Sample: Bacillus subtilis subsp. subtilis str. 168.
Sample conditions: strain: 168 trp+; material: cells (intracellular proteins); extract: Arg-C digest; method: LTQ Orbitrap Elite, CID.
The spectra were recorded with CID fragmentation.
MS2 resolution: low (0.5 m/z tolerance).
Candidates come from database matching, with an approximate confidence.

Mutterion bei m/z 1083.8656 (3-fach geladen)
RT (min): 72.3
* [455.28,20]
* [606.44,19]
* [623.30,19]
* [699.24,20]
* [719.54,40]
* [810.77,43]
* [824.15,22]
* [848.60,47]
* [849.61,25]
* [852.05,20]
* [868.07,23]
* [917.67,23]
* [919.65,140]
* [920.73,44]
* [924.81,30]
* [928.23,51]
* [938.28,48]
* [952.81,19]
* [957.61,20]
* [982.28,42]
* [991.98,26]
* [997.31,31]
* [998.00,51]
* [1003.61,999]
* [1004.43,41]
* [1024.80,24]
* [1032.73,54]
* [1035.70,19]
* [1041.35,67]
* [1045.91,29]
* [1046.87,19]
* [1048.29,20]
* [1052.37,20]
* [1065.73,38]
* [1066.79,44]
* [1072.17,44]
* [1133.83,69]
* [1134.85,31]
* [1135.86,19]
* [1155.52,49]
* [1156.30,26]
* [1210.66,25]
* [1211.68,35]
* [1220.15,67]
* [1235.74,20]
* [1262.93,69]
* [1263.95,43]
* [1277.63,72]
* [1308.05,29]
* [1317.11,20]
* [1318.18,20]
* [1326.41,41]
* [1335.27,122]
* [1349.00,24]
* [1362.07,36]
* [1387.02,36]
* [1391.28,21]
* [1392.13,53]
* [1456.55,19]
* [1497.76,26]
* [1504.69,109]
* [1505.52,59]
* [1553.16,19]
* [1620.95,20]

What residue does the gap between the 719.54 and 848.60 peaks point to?
It works out to 129.06, which fits glutamate (E) (residue mass 129.04).

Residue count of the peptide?
Its length is 28 residues.

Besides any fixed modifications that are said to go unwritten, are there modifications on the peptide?
No.

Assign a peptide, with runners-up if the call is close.
ELPELDDEFAKDIDEEVETLAELTEKTK
Match confidence: confident

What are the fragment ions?
606.44,y5
719.54,y6
810.77,y14++
848.60,y7
849.61,y7 iso1
868.07,y15++
919.65,y8
920.73,y8 iso1
924.81,y16++
982.28,y17++
1003.61,y26+++
1032.73,y9
1133.83,y10
1134.85,y10 iso1
1262.93,y11
1263.95,y11 iso1
1391.28,y24++
1497.76,b13-H2O
1504.69,y26++

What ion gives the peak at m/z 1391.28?
You are looking at y24++ at m/z 1391.28, which corresponds to the last 24 residues (LDDEFAKDIDEEVETLAELTEKTK), charge 2+.

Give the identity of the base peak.
You are looking at y26+++ at m/z 1003.61, which corresponds to the last 26 residues (PELDDEFAKDIDEEVETLAELTEKTK), charge 3+.

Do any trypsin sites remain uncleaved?
After K11 and K26; 2 in total.